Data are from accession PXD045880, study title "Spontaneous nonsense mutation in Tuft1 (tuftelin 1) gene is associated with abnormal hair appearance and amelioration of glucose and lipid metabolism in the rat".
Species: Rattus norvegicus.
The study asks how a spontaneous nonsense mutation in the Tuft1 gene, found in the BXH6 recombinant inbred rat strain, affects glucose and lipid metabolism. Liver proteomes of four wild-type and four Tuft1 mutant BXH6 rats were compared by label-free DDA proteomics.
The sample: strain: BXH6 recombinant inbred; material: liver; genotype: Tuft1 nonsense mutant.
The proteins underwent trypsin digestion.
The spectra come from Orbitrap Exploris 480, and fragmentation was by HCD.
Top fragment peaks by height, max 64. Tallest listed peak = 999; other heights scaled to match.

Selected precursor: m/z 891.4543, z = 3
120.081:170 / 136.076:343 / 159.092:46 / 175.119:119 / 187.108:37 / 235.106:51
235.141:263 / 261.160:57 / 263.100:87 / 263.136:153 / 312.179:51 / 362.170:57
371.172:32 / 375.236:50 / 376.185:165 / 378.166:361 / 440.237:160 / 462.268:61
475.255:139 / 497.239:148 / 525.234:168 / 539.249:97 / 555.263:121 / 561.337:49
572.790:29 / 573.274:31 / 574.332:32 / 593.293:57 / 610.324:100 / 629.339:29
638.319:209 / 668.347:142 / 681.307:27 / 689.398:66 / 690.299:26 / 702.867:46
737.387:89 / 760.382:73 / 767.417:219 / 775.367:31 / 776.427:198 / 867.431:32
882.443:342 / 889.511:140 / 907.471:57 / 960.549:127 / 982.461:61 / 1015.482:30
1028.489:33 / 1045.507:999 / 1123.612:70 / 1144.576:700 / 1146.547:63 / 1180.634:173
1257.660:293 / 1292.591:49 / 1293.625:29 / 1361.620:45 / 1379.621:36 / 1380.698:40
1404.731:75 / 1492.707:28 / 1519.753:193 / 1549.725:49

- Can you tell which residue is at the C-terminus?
  Arginine, symbol R.

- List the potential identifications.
  #1 DVDGRPVQDYFSLGYALSQVSSLR, 99%

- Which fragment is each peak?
  imm(F)	120.081
imm(Y)	136.076
y1	175.119
a2	187.108
y3	375.236
y4	462.268
y5	561.337
b12-H2O++	681.307
y6	689.398
b14++	775.367
y7	776.427
b8	867.431
y8	889.511
y9	960.549
b9	982.461
y10	1123.612
y11	1180.634
b11	1292.591
b12-H2O	1361.620
b12	1379.621
b13	1492.707
b14	1549.725

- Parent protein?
  Dehydrogenase/reductase SDR family member 1 (Dhrs1, F7F1T8), residues 266 to 289.

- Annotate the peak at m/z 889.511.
  m/z 889.511 is labelled y8, which refers to the last 8 residues (LSQVSSLR), charge 1+.

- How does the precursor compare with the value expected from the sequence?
  A theoretical m/z of 891.4487 puts the error at +6.3 ppm.